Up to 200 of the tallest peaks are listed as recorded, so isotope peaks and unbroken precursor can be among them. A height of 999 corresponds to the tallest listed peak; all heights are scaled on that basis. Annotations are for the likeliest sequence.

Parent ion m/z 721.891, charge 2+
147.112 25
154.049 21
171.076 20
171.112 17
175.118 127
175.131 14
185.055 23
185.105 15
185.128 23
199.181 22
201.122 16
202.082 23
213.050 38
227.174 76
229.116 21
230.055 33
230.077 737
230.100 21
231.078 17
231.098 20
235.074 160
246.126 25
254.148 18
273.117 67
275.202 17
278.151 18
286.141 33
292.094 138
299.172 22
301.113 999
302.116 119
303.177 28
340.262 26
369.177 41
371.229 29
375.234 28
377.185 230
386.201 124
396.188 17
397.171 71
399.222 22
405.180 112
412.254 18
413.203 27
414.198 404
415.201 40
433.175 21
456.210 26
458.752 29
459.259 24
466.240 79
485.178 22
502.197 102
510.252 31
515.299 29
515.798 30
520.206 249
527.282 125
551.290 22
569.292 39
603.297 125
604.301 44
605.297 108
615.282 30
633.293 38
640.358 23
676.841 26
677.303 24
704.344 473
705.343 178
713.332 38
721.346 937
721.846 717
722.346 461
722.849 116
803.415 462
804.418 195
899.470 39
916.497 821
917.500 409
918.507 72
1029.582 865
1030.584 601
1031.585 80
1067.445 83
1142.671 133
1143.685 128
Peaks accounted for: b3 (301.113), y8 (1029.582), y7 (916.497), b2 (230.077), y8 iso1 (1030.584), y5 (704.344), y6 (803.415), y7 iso1 (917.500), b4 (414.198), y6 iso1 (804.418), y5 iso1 (705.343), y9 (1142.671), y1 (175.118), b5 (527.282), y4 (603.297), a4 (386.201), b3 iso1 (302.116), y8 iso2 (1031.585), y3 (466.240), internal II (227.174), y7 iso2 (918.507), b4-NH3 (397.171), a3 (273.117), y4 iso1 (604.301), b4 iso1 (415.201), y7-NH3 (899.470), b2-NH3 (213.050), b5-NH3 (510.252), y8++ iso1 (515.798), y8++ (515.299), y7++ (458.752), y2 (303.177), a2 (202.082), internal AI (185.128), internal NAI (299.172), internal II-CO (199.181), internal NAII (412.254), b2 iso1 (231.078), b4-H2O (396.188), internal VT (201.122)
Likeliest peptide: DNAIILVTHYQR, very high, 99%
Elemental formula: C64H103N19O19; Backbone bonds with an ion: 10 of 11; Neutral mass: 1441.767 Da; Order not shown by the fragments: D1-N2

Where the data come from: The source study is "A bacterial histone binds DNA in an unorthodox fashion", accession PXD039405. Sample conditions: organism: Bdellovibrio bacteriovorus; material: cells; extract: whole cell extract; method: Q Exactive, HCD, 120 min gradient. The enzyme used for digestion was trypsin. Fragmentation by HCD.